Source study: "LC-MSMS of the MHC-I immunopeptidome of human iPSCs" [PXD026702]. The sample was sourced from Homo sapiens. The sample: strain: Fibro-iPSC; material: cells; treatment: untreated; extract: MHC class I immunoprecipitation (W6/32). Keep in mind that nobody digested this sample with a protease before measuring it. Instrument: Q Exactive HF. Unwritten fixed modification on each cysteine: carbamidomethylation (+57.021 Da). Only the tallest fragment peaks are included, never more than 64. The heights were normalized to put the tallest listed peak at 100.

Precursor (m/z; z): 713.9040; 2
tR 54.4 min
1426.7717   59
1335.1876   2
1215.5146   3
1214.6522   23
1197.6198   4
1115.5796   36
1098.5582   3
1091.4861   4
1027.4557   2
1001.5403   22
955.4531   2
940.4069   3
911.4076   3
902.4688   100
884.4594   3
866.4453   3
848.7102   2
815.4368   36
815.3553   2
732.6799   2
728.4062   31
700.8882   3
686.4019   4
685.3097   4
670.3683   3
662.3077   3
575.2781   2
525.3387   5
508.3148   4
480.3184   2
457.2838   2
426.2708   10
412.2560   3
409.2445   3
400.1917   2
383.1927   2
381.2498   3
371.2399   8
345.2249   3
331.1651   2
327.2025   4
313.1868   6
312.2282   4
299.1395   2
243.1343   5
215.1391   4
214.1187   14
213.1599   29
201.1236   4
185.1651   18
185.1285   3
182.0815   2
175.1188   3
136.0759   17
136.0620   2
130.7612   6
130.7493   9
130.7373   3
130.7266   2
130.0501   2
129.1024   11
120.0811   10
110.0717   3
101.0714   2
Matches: {"LVVNVSSPNTAGLR": "secure, 99%"}
Modifications: none; Chemical formula: C61H107N19O20; Theoretical neutral mass: 1425.7940 Da; Precursor mass error: -0.4 ppm; Bonds covered: 8 of 13; Protein match: Dihydroorotate dehydrogenase (quinone), mitochondrial (DHODH, Q02127); Protein positions: 208-221; Taxon: Homo sapiens; Precursor neutral mass: 1425.793 Da; Residues the ladder does not order: L1-V2, P8-A11, G12-L13
Assignments: 175.1188: y1, 185.1651: a2, 213.1599: b2, 214.1187: VN internal, 312.2282: b3, 313.1868: VVN internal, 345.2249: y3, 409.2445: b4-NH3, 412.2560: VVNV internal, 426.2708: b4, 508.3148: b5-NH3, 525.3387: b5, 728.4062: y7, 815.4368: y8, 884.4594: y9-H2O, 902.4688: y9, 1001.5403: y10, 1098.5582: y11-NH3, 1115.5796: y11, 1197.6198: y12-NH3, 1214.6522: y12